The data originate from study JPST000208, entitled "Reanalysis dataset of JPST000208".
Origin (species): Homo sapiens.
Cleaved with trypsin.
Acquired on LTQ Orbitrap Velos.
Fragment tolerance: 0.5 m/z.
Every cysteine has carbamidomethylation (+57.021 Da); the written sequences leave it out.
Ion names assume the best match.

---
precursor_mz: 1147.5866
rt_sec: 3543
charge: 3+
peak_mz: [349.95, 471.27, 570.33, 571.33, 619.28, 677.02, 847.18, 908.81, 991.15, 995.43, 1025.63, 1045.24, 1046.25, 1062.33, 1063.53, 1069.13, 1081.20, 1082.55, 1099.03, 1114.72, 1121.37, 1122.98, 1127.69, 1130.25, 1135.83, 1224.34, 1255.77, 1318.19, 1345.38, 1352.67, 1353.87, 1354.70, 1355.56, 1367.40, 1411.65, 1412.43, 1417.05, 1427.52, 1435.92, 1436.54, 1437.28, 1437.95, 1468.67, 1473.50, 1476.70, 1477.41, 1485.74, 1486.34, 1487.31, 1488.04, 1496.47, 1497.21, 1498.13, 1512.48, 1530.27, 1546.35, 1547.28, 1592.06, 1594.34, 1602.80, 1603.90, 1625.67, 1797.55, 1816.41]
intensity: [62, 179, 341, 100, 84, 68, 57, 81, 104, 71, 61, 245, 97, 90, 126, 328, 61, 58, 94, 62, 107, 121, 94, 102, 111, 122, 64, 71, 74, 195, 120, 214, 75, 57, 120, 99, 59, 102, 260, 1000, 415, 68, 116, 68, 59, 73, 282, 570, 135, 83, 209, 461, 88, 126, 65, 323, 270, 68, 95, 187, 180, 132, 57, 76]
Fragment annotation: 471.27: y4; 570.33: y5; 571.33: y5 iso1; 619.28: b6; 677.02: y12^2; 908.81: b16^2; 991.15: b26^3; 1045.24: b18^2; 1069.13: y28^3; 1081.20: y18^2; 1099.03: b29^3; 1114.72: y29^3; 1224.34: y21^2; 1255.77: y11; 1345.38: y23-H2O^2; 1352.67: y12; 1353.87: y12 iso1; 1411.65: y24^2; 1436.54: b25^2; 1468.67: y25^2; 1476.70: b26-H2O^2; 1485.74: b26^2; 1497.21: y26^2; 1546.35: y27^2; 1602.80: y28^2; 1625.67: y14
First choice: VHLVGIDIFTGKKYEDICPSTHNMDVPNIK 99%
Theoretical neutral mass: 3439.7268 Da
Error: +3.2 ppm
Explained intensity: 51%
Backbone bonds with an ion: 14 of 29
Order not fixed by the main ion series: D7-F9, T10-K12, K13-D16, I17-C18, S20-D25, P27-I29